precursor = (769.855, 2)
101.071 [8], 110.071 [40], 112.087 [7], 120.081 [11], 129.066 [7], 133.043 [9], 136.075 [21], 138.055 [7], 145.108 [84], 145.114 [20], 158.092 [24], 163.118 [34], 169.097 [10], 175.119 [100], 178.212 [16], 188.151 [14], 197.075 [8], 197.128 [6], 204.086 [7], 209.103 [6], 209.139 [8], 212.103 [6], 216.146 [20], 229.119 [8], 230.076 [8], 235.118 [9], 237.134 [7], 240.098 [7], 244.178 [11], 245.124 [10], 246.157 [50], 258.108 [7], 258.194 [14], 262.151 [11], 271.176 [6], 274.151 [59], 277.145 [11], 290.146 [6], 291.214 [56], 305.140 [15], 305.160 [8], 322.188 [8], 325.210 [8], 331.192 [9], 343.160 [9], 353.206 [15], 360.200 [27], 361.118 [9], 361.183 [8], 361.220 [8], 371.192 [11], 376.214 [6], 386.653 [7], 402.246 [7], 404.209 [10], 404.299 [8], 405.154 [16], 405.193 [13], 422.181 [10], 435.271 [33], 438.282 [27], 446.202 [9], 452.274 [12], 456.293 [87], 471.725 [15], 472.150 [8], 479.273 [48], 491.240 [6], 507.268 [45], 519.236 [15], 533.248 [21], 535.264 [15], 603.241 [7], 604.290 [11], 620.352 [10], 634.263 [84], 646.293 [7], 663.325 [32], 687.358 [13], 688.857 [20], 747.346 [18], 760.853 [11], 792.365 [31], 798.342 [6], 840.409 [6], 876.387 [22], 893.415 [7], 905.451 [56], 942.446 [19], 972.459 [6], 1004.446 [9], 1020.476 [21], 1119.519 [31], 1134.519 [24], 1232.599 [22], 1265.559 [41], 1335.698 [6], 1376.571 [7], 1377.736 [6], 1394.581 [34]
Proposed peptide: [iTRAQ4plex]-EMNDIEQIC[Carbamidomethyl]SR (0.99)
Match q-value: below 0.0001
Protein: Xaa-Pro aminopeptidase 3 (Xpnpep3, B7ZMP1)
Taxon: Mus musculus
Observed mass: 1537.695 Da
Residues the ladder does not order: none
Annotation:
ion	m/z
imm(Q)	101.07
imm(R-NH3)	112.09
imm(C(cam))	133.04
whole tag	145.11
y1-NH3	158.09
y1	175.12
y2-NH3	245.12
a1	246.16
y2	262.15
b1	274.15
internal-NDI	343.16
internal-MND	361.12
internal-IEQ	371.19
y3-NH3	405.15
b2	405.19
y3	422.18
a3	491.24
b3	519.24
y4	535.26
b4	634.26
y5-NH3	646.29
y5	663.33
b5	747.35
p-H2O(2+)	760.85
y6	792.37
b6	876.39
y7	905.45
b7	1004.45
y8	1020.48
y9	1134.52
y10	1265.56

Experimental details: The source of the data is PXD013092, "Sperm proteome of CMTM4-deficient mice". Source species: Mus musculus. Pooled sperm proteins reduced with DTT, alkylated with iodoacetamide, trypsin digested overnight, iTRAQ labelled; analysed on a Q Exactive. Experimental condition: material: sperm; itraq mix: Cmtm4 knockout and wild type. enzyme=trypsin. The spectra were recorded on Q Exactive.